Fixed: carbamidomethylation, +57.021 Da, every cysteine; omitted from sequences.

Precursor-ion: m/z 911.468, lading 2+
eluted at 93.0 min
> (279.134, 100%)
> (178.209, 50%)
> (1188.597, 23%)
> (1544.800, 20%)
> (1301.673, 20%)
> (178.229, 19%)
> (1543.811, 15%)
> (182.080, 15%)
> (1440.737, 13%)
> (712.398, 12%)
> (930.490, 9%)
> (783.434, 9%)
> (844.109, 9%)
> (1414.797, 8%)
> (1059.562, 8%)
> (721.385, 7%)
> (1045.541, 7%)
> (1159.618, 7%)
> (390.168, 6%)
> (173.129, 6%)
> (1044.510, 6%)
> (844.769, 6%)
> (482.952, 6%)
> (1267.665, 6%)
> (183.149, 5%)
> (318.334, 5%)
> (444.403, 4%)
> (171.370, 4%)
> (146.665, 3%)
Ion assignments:
y(1)	182.080
y(2)	279.134
y(3)-18	390.168
b(5)	712.398
b(6)	783.434
b(7)	930.490
b(8)	1059.562
b(9)	1188.597
b(10)	1301.673
b(12)	1543.811
Leading candidate: K[GG]ENIIAFEEIIEPY
Assignment confidence: firm, 99%
Other possibilities: none
Monoisotopic mass: 1820.9196 Da
Share of listed intensity explained: 53%
Bond coverage: 8 of 13
Protein match: Solute carrier family 12 member 2 (SLC12A2, P55011)
Location: 1098-1111
Protein's organism: Homo sapiens
Specificity: one end was not made by the enzyme

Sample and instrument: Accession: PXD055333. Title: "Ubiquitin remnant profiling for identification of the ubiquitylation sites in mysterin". Material from Homo sapiens was analysed. Recorded for this sample: strain: HEK293T; material: cells; genotype: mysterin ATPase mutant (K2426A/K2775A) overexpression; extract: K-ε-GG ubiquitin remnant peptide enrichment. The digest was prepared with trypsin. Fragmentation was carried out by HCD, with Orbitrap Fusion Lumos as the instrument.